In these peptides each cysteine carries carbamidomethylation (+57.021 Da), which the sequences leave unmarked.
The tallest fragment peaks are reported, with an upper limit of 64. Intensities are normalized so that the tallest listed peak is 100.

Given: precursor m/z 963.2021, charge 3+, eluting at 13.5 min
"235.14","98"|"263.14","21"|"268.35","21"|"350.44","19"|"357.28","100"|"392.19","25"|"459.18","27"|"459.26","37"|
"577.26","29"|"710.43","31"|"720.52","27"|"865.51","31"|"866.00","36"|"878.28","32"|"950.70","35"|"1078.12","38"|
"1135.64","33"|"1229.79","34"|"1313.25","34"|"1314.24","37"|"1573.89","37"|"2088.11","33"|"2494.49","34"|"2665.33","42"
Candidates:
* VYGGELNAQILGVISNYEILRPLVEK, toss-up, 60%
Peak assignments: a2 235.14, b2 263.14, y15++ 865.51, y19++ 1078.12, y24++ 1313.25, y13 1573.89

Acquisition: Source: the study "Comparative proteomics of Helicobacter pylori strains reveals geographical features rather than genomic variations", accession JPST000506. The sample: organism: Helicobacter pylori. The digest was prepared with trypsin.